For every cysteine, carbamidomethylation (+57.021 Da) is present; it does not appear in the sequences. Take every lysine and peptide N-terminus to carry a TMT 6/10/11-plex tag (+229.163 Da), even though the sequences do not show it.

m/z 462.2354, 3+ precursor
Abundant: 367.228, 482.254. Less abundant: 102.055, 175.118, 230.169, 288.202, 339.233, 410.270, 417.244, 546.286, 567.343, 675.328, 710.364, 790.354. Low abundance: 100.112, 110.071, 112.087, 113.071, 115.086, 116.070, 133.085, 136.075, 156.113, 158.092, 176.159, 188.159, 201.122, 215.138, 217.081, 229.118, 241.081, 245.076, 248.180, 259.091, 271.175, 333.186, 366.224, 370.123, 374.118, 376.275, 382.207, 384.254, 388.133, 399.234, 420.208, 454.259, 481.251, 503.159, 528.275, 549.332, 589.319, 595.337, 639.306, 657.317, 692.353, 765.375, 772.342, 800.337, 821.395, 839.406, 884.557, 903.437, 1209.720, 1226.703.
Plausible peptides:
1. HDLDEEELR | confident
Mods: only the fixed ones
Precursor error: +0.8 ppm
Share of listed intensity explained: 87%
Bond coverage: 8 of 8
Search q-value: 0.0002
Assignments: {"482.25": "b2", "367.23": "b1", "175.12": "y1", "710.36": "b4", "288.20": "y2", "567.34": "a3", "790.35": "y6", "339.23": "a1", "230.17": "intact tag", "675.33": "y5", "546.29": "y4", "102.06": "E immonium", "417.24": "y3", "158.09": "y1-NH3", "595.34": "b3", "201.12": "int(DL-CO)", "657.32": "y5-H2O", "271.18": "y2-NH3", "245.08": "int(DE)", "110.07": "H immonium", "112.09": "R-NH3 immonium", "241.08": "int(EE-H2O)", "259.09": "int(EE)", "528.28": "y4-H2O", "217.08": "int(DE-CO)", "229.12": "int(DL)", "692.35": "b4-H2O", "399.23": "y3-H2O", "772.34": "y6-H2O", "374.12": "int(DEE)", "454.26": "a2", "839.41": "b5", "821.40": "b5-H2O", "903.44": "y7", "503.16": "int(DEEE)", "370.12": "int(EEE-H2O)", "388.13": "int(EEE)", "420.21": "b5²⁺"}

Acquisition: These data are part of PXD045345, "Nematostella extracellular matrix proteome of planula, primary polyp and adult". The sample material stems from Nematostella vectensis. Sample conditions: material: decellularized mesoglea (extracellular matrix). Digestion protease: trypsin. Instrument for these spectra: Q Exactive.